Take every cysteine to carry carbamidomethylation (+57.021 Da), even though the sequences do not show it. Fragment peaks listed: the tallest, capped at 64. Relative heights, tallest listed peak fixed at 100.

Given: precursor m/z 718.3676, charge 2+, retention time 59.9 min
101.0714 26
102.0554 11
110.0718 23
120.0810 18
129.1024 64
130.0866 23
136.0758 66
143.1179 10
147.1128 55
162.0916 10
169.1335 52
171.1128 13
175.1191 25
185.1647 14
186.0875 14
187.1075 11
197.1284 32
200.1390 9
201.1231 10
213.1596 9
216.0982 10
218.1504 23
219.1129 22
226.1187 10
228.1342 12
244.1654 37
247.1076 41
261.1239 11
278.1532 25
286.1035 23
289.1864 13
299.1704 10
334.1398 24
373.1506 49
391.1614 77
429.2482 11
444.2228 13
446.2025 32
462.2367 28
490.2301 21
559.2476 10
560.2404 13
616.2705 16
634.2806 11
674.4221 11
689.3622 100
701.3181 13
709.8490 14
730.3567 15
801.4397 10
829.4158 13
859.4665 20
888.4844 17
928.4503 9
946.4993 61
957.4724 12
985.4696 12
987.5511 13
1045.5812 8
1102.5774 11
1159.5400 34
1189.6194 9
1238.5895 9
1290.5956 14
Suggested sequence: (+26.02)-YGSGVSGIPYGQPK
P(correct): 90%
Modified residues: an acetaldehyde adduct on the N-terminus
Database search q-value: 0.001
Taxon: Homo sapiens
Neutral mass: 1434.721 Da
Annotated peaks: Imm-Q (101.0714), y1-18 (129.1024), y1-17 (130.0866), Imm-Y (136.0758), int. GI-28 (143.1179), y1 (147.1128), a1 (162.0916), int. GI (171.1128), int. GQ (186.0875), int. VS (187.1075), a2 (219.1129), int. QP (226.1187), y2 (244.1654), b2 (247.1076), int. PY (261.1239), b3 (334.1398), b4-18 (373.1506), b4 (391.1614), y4 (429.2482), int. PYGQ (446.2025), a5 (462.2367), b5 (490.2301), b6-18 (559.2476), b7-18 (616.2705), b7 (634.2806), y6 (689.3622), precursor-17(2+) (709.8490), y8 (859.4665), y9 (946.4993), y12 (1189.6194)

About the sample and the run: The sample comes from Homo sapiens. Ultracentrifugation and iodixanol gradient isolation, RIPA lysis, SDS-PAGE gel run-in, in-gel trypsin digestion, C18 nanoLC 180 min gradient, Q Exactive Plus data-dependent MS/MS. Digestion: trypsin. Fragmentation was carried out by HCD, with Q Exactive Plus as the instrument.